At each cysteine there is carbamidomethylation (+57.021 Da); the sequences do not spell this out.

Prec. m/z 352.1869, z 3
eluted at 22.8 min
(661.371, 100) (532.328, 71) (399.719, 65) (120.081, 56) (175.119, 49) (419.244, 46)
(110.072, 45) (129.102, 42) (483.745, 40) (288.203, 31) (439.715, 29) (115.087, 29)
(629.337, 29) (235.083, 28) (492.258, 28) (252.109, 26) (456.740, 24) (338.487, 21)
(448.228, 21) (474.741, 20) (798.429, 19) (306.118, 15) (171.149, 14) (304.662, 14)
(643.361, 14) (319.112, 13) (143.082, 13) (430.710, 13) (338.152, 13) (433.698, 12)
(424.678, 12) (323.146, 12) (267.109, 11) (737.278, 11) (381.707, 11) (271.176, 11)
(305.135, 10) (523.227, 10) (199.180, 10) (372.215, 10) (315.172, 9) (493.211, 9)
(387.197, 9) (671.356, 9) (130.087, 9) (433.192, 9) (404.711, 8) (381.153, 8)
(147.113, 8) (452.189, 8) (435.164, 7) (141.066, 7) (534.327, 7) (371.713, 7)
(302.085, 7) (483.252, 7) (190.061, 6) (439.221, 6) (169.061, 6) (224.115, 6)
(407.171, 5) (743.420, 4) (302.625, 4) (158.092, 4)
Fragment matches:
110.072  immonium H
115.087  a2
143.082  b2
158.092  y1-NH3
175.119  y1
224.115  internal-NH-CO
252.109  internal-NH
267.109  internal-HE
271.176  y2-NH3
288.203  y2
323.146  internal-ANH
381.153  internal-NHE
399.719  y6++
419.244  y3
448.228  y7-NH3++
452.189  internal-ANHE
456.740  y7++
483.252  y8-H2O++
483.745  y8-NH3++
492.258  y8++
523.227  b5
532.328  y4
643.361  y5-H2O
661.371  y5
798.429  y6
Match: AANHELMLR (99%)
Mods: none
Monoisotopic mass: 1053.5389 Da
Mass error: -0.1 ppm
Taxon: Homo sapiens
Order taken from the database: none

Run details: organism=Homo sapiens. The technique used to fragment the peptides was HCD.